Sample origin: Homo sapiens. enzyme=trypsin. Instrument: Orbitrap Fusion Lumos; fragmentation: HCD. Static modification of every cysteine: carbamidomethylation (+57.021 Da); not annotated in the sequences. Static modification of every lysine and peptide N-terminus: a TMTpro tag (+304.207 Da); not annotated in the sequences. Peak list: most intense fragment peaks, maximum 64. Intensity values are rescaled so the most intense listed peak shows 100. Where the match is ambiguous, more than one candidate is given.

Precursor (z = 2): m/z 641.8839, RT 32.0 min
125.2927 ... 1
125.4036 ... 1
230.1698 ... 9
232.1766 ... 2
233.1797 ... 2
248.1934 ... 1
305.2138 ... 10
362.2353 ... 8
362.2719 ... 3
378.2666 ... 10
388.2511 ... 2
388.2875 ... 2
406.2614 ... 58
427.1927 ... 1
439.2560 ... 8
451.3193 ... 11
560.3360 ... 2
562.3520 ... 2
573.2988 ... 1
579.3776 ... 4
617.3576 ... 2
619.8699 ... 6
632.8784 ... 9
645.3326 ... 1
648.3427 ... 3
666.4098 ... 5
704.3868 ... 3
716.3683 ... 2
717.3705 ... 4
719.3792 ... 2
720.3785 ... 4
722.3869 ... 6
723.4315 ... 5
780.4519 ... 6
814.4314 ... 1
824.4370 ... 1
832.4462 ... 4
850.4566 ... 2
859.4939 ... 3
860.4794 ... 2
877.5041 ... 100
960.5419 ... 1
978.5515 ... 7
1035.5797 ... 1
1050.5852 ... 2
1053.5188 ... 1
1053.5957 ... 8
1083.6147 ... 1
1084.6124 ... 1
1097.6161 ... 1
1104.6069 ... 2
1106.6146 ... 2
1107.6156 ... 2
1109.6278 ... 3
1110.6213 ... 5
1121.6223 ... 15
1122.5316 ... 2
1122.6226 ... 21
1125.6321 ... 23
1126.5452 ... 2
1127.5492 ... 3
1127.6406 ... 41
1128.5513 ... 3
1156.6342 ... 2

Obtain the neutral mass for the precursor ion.
Multiplying (m/z − 1.00728) by 2 gives a neutral mass of 1281.753 Da.

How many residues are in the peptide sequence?
Its length is 7 residues.

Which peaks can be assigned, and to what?
m/z 305.2138: tag ion
m/z 378.2666: a1
m/z 406.2614: b1
m/z 427.1927: internal-PGGSQ
m/z 439.2560: y6²⁺
m/z 451.3193: y1
m/z 560.3360: b3
m/z 562.3520: y2-NH3
m/z 579.3776: y2
m/z 617.3576: b4
m/z 632.8784: precursor-H2O²⁺
m/z 666.4098: y3
m/z 704.3868: b5
m/z 723.4315: y4
m/z 780.4519: y5
m/z 814.4314: b6-H2O
m/z 832.4462: b6
m/z 859.4939: y6-H2O
m/z 860.4794: y6-NH3
m/z 877.5041: y6

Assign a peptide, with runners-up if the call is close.
1. TPGGSQK (0.99)